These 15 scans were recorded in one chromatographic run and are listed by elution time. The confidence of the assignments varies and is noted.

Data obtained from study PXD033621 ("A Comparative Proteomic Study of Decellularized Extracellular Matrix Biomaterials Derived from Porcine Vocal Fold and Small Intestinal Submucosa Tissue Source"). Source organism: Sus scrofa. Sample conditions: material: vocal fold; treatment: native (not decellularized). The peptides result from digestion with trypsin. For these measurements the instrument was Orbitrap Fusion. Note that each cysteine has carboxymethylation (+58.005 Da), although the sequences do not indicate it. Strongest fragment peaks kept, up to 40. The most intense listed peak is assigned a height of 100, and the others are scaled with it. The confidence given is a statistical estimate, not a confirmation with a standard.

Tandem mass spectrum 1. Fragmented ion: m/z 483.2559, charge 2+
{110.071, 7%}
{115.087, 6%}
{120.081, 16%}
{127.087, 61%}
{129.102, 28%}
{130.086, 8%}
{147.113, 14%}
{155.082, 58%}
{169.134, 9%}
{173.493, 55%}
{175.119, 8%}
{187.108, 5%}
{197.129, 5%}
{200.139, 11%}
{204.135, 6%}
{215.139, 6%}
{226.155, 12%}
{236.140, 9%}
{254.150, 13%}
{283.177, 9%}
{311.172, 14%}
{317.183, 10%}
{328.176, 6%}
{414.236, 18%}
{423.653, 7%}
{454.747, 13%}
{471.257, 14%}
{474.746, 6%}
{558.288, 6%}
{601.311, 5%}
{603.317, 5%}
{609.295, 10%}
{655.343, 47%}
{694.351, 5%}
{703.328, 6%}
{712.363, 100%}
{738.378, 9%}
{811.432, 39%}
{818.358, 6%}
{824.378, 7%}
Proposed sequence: VSAVNQYGK - strong, 90%
Annotation: 147.113 y1; 204.135 y2; 609.295 y5; 187.108 b2; 471.257 b5; 129.102 y1-H2O; 130.086 y1-NH3; 474.746 parent-NH3++

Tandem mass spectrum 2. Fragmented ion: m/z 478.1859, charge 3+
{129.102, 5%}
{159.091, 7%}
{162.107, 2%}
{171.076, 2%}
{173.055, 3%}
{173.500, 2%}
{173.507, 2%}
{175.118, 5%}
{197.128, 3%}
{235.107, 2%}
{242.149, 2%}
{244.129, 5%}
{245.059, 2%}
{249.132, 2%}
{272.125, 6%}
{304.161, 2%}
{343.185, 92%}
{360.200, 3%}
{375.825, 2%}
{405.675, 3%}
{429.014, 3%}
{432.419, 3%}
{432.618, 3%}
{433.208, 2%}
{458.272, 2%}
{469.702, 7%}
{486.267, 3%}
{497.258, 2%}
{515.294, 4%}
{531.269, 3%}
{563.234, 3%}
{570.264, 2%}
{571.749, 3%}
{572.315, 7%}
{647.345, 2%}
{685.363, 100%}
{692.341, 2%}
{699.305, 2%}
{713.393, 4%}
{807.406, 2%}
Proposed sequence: ECWEQEHEER - strong, 90%
Annotation: 175.118 y1; 304.161 y2; 433.208 y3; 570.264 y4; 699.305 y5; 571.749 y8++; 405.675 y6-NH3++; 469.702 y7-H2O++; 563.234 y8-NH3++; 159.091 imm W

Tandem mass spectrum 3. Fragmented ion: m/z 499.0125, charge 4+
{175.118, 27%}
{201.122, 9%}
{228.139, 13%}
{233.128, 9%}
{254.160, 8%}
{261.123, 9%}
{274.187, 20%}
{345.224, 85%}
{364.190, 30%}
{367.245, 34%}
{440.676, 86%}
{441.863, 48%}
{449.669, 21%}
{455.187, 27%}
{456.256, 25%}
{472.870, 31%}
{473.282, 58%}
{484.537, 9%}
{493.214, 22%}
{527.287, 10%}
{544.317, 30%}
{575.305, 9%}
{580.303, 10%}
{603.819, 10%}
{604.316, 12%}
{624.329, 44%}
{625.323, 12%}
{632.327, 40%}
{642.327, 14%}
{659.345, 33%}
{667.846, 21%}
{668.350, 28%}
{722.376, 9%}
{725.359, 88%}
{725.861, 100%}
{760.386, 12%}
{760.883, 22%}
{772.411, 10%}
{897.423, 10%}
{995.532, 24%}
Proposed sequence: RPIPCKLEPGGGADAQAVR - very strong, 99%
Annotation: 175.118 y1; 274.187 y2; 345.224 y3; 473.282 y4; 544.317 y5; 659.345 y6; 254.160 b2; 367.245 b3; 995.532 b8; 575.305 b10++; 603.819 b11++; 632.327 b12++; 667.846 b13++; 725.359 b14++; 760.883 b15++; 456.256 y4-NH3; 527.287 y5-NH3; 455.187 internal-PGGGAD; 604.316 b11++ iso1; 668.350 b13++ iso1; 725.861 b14++ iso1

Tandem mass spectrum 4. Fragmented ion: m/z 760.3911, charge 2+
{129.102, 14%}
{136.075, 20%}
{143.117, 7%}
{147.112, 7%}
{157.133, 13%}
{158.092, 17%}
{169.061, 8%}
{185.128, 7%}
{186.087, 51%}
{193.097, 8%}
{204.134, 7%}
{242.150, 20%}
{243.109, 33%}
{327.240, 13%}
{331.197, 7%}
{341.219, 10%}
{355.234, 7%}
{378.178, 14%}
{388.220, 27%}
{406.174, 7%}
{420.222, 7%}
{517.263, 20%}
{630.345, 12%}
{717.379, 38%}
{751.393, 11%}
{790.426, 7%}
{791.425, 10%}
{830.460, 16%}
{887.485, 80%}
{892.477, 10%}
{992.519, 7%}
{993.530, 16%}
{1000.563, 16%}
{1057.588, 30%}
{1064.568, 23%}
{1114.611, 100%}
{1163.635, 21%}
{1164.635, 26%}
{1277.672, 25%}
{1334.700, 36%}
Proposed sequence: NAGYGGLGLSIEGPSK - very strong, 99%
Annotation: 147.112 y1; 331.197 y3; 388.220 y4; 517.263 y5; 630.345 y6; 717.379 y7; 830.460 y8; 887.485 y9; 1000.563 y10; 1057.588 y11; 1114.611 y12; 1277.672 y13; 1334.700 y14; 186.087 b2; 243.109 b3; 406.174 b4; 129.102 y1-H2O; 169.061 b2-NH3; 158.092 a2; 378.178 a4; 751.393 parent-H2O++; 341.219 internal-GLGL; 136.075 imm Y
Looks chimeric with: AIGIVATTGVSTEIGK (2+, m/z 758.93): 185.128 b2; 204.134 y2; 242.150 b3; 355.234 b4; 790.426 y8; 992.519 y10

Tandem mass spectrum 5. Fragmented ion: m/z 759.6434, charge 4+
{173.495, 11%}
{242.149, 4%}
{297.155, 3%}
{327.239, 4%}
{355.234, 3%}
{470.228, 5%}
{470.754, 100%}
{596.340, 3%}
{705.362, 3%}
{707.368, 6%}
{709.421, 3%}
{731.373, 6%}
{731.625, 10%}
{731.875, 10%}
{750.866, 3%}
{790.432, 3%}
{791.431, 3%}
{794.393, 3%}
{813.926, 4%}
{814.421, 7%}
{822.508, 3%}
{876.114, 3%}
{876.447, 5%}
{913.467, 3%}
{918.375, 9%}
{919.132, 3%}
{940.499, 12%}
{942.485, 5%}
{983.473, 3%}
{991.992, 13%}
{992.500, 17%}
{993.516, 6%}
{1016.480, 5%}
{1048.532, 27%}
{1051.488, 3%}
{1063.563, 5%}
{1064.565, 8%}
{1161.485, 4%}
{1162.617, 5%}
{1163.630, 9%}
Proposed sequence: IPAQSVILLHACAHNPTGVDPRPEQWK - strong, 90%
Annotation: 940.499 y7; 470.754 y7++; 705.362 y12++; 876.114 y23+++; 942.485 y25+++; 731.373 y26++++; 596.340 b6; 709.421 b7; 822.508 b8; 813.926 b15++; 1048.532 b20++; 297.155 internal-PAQ; 470.228 internal-PTGVD; 794.393 internal-PRPEQW; 731.625 y26++++ iso1; 731.875 y26++++ iso2; 876.447 y23+++ iso1
Looks chimeric with: AIGIVATTGVSTEIGK (2+, m/z 758.93): 242.149 b3; 355.234 b4; 790.432 y8; 1063.563 y11

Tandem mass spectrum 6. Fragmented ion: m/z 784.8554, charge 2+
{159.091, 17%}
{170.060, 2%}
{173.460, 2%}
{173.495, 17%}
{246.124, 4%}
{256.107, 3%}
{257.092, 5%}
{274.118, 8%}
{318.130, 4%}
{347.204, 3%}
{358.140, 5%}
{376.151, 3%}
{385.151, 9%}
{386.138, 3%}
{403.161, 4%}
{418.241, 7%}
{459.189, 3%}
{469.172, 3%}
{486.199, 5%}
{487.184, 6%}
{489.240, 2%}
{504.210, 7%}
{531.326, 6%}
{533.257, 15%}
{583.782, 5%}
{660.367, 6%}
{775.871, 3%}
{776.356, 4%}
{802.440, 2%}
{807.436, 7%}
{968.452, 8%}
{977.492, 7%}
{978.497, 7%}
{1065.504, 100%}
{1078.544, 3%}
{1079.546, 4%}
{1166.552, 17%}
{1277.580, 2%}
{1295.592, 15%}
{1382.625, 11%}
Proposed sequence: WSETPCFEIATAR - very strong, 99%
Annotation: 347.204 y3; 418.241 y4; 531.326 y5; 660.367 y6; 807.436 y7; 968.452 y8; 1065.504 y9; 533.257 y9++; 1166.552 y10; 583.782 y10++; 1295.592 y11; 1382.625 y12; 274.118 b2; 403.161 b3; 504.210 b4; 1277.580 y11-H2O; 256.107 b2-H2O; 385.151 b3-H2O; 486.199 b4-H2O; 246.124 a2; 318.130 internal-SET; 159.091 imm W

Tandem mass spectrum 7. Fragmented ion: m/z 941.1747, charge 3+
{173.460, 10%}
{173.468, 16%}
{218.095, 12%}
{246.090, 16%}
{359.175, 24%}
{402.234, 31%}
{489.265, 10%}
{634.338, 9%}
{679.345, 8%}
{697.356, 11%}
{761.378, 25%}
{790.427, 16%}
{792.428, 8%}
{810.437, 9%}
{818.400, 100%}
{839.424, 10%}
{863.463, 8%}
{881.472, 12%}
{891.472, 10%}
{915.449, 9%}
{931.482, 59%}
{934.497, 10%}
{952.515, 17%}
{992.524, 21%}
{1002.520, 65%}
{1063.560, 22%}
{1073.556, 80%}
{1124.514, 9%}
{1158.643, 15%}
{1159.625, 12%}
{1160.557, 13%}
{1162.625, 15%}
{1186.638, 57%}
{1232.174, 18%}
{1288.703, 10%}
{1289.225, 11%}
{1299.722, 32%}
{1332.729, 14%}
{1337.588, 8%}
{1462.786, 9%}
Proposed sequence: NMLFSGTNIAAGKAIGIVATTGVSTEIGK - strong, 90%
Annotation: 634.338 y6; 790.427 y8; 891.472 y9; 992.524 y10; 1063.560 y11; 1162.625 y12; 1332.729 y14; 1158.643 y25++; 1232.174 y26++; 1288.703 y27++; 246.090 b2; 359.175 b3; 218.095 a2
Looks chimeric with: YVASYLLAALGGNTSPSAK (2+, m/z 942.00): 402.234 y4; 489.265 y5; 697.356 b6; 761.378 y8; 810.437 b7; 818.400 y9; 881.472 b8; 931.482 y10; 952.515 b9; 1002.520 y11; 1073.556 y12; 1186.638 y13; 1299.722 y14; 1462.786 y15

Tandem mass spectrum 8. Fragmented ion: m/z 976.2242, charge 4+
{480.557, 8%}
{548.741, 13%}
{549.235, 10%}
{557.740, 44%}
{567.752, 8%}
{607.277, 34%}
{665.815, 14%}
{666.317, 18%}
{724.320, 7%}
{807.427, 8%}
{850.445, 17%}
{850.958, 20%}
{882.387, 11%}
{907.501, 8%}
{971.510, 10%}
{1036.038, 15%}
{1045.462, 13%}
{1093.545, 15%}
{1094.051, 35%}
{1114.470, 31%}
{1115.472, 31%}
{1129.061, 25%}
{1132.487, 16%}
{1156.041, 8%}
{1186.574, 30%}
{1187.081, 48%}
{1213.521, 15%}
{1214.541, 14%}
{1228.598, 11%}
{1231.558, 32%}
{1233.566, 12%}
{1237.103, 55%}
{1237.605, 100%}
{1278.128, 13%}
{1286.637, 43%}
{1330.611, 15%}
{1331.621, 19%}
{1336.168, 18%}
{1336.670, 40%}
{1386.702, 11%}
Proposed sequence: DPGPEDLGTYSVVVTDADEEISASHTLTQEELDKLK - strong, 90%
Annotation: 850.445 y15++; 971.510 y17++; 1036.038 y18++; 1093.545 y19++; 1129.061 y20++; 1186.574 y21++; 1237.103 y22++; 1286.637 y23++; 1336.168 y24++; 724.320 b7; 882.387 b9; 1045.462 b10; 1132.487 b11; 1231.558 b12; 1330.611 b13; 1228.598 y22-NH3++; 1278.128 y23-NH3++; 1114.470 b11-H2O; 1213.521 b12-H2O; 1094.051 y19++ iso1; 1115.472 b11-H2O iso1; 1187.081 y21++ iso1; 1237.605 y22++ iso1; 1331.621 b13 iso1; 1336.670 y24++ iso1

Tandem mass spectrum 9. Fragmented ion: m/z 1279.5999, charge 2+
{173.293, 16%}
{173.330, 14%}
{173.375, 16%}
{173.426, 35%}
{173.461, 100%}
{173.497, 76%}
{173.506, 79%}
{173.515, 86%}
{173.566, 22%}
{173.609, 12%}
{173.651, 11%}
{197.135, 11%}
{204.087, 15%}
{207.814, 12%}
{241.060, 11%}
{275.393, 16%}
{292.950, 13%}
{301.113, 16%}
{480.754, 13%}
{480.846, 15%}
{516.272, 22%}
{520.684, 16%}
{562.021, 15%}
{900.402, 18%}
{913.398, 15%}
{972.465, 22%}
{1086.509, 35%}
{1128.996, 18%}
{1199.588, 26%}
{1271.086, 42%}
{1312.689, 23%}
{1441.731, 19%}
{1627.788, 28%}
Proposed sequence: SVDGQEDSIWELLNQAQEHFGR - strong, 90%
Annotation: 516.272 y4; 972.465 y8; 1086.509 y9; 1199.588 y10; 1312.689 y11; 1441.731 y12; 1627.788 y13; 913.398 b9-H2O; 1271.086 parent-NH3++; 301.113 internal-DGQ

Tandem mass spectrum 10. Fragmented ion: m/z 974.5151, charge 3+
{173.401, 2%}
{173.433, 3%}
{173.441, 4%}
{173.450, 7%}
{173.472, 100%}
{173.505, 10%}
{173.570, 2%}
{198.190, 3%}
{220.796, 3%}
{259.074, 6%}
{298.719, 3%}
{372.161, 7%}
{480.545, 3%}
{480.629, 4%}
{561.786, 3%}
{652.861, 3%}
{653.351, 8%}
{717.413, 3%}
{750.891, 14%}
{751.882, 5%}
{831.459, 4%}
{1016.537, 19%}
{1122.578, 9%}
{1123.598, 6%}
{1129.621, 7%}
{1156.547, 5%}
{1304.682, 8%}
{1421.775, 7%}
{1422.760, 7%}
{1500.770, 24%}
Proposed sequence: GLYGIKEDVFLSVPCILGQNGISDVVK - weak, 60%
Annotation: 717.413 y7; 831.459 y8; 1016.537 y10; 1129.621 y11; 1500.770 y14; 750.891 y14++; 1122.578 b10; 1421.775 b13; 1304.682 b12-H2O; 372.161 internal-PCI

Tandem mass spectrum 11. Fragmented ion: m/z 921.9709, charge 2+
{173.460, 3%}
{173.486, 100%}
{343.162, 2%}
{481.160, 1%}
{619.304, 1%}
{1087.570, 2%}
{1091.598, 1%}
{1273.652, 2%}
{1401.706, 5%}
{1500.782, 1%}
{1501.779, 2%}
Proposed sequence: GDAVVGAWQQLVDDTLR - strong, 90%
Annotation: 619.304 y5; 1087.570 y9; 1273.652 y10; 1401.706 y12; 1500.782 y13; 343.162 b4; 1501.779 y13 iso1

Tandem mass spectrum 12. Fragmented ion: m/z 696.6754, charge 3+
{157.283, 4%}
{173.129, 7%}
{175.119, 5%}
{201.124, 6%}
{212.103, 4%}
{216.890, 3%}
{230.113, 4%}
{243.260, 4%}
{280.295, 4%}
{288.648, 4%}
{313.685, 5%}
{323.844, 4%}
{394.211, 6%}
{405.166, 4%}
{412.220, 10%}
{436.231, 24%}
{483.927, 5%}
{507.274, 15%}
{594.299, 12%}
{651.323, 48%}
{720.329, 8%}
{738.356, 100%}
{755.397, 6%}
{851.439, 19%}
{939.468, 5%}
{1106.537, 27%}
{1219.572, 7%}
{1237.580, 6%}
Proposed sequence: AGTLSITEFADMLSGSAGGFR - strong, 90%
Annotation: 175.119 y1; 436.231 y4; 507.274 y5; 594.299 y6; 651.323 y7; 738.356 y8; 851.439 y9; 230.113 b3; 1106.537 b11; 1237.580 b12; 288.648 y6-H2O++; 212.103 b3-H2O; 412.220 b5-H2O; 755.397 b8-H2O; 1219.572 b12-H2O; 173.129 internal-LS-CO; 201.124 internal-LS

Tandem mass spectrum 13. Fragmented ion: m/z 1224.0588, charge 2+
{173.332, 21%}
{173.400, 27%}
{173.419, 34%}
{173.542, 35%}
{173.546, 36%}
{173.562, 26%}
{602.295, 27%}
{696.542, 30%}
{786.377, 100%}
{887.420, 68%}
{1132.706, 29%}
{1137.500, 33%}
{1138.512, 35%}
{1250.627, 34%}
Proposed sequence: FIDVSTLCEMLSYTPSPSQDR - weak, 60%
Annotation: 602.295 y5; 786.377 y7; 887.420 y8; 1137.500 y10; 1138.512 y10 iso1

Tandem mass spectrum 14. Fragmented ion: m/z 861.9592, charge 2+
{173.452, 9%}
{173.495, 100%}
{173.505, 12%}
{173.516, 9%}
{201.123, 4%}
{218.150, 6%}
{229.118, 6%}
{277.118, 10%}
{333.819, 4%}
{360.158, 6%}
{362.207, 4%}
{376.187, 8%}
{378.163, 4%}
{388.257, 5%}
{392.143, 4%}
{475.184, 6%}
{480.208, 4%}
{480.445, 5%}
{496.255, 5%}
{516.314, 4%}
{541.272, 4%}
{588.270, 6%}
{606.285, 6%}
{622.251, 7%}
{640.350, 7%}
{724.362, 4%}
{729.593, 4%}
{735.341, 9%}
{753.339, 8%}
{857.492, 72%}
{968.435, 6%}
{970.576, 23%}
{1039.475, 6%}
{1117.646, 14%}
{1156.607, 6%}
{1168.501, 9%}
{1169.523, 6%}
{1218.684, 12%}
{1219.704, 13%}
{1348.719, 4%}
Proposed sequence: IDFETFLPMLQAVAK - very strong, 99%
Annotation: 218.150 y2; 388.257 y4; 516.314 y5; 857.492 y8; 970.576 y9; 1117.646 y10; 1218.684 y11; 229.118 b2; 376.187 b3; 606.285 b5; 753.339 b6; 588.270 b5-H2O; 735.341 b6-H2O; 201.123 a2; 277.118 internal-FE; 362.207 internal-TFL; 392.143 internal-DFE; 640.350 internal-PMLQAV
Looks chimeric with: VLTQIGTSIQDFIEAEDDLSSFR (3+, m/z 862.10): 496.255 y4; 724.362 y6; 968.435 y8; 1039.475 y9

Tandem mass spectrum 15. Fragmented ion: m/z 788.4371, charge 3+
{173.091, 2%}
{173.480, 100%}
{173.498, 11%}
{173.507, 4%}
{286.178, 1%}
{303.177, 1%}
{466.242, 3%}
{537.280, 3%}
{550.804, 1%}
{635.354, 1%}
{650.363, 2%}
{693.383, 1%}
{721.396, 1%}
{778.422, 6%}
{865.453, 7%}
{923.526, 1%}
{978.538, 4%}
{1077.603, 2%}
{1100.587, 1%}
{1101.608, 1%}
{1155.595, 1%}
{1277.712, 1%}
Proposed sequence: TALPAAEVGLYSLVLSGALAYAGR - very strong, 99%
Annotation: 303.177 y3; 466.242 y4; 537.280 y5; 650.363 y6; 721.396 y7; 778.422 y8; 865.453 y9; 978.538 y10; 1077.603 y11; 1277.712 y13; 693.383 y21+++; 173.091 b2; 286.178 b3; 923.526 b10; 1155.595 b12-H2O